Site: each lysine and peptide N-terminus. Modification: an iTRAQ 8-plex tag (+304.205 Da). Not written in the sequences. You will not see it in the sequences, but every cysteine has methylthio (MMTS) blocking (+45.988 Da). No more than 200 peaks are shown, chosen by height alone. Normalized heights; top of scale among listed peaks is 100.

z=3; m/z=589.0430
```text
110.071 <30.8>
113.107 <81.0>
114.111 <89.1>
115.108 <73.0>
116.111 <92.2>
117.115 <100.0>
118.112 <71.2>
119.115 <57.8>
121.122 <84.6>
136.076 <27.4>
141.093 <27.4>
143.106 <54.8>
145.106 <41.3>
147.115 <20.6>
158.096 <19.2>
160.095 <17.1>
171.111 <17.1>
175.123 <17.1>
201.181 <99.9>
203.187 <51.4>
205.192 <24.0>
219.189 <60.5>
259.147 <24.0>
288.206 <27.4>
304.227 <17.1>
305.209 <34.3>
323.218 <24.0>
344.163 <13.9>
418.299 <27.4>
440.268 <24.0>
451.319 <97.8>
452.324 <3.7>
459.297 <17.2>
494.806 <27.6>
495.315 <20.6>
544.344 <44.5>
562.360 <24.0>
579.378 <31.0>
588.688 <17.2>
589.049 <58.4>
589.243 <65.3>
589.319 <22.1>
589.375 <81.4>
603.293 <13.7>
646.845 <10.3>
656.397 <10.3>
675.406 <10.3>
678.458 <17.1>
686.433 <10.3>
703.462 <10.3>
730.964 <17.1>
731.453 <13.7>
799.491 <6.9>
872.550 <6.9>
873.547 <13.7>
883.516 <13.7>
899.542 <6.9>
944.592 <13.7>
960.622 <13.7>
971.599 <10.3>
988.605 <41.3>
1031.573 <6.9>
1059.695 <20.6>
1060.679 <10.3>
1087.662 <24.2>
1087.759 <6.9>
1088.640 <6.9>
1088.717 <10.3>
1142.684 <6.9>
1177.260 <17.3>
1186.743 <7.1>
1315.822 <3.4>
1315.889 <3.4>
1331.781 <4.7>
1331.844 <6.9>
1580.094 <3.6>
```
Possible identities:
#1 IRELTAVVQK (confident)
Modified residues: only the fixed ones
Molecular formula: C65[13C]14H141N21[15N]2O21
Calculated mass: 1764.1083 Da
Precursor mass error: -0.6 ppm
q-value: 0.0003
Source protein: Small ribosomal subunit protein uS3 (RPS3, P23396)
Location: 66-75
Observed mass: 1764.107 Da
Residues whose order the peaks leave open: R2-T5
Peak annotations: {"113.107": "reporter ion", "114.111": "reporter ion", "115.108": "reporter ion", "116.111": "reporter ion", "117.115": "reporter ion", "118.112": "reporter ion", "119.115": "reporter ion", "121.122": "reporter ion", "418.299": "b(1)", "451.319": "y(1)", "452.324": "y(1) isotope", "459.297": "b(5)(2+)", "494.806": "b(6)(2+)", "544.344": "b(7)(2+)", "562.360": "y(2)-NH3", "579.378": "y(2)", "589.049": "precursor(3+)", "678.458": "y(3)", "799.491": "b(4)-NH3", "960.622": "a(6)", "971.599": "b(6)-NH3", "988.605": "b(6)", "1087.662": "b(7)", "1186.743": "b(8)"}

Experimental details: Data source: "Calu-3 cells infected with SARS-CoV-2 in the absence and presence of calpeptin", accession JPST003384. Taxonomy: Homo sapiens. Conditions of this sample: strain: Calu-3; material: cells. Peptides were generated by digestion with trypsin. Mass spectrometer used: TripleTOF 5600.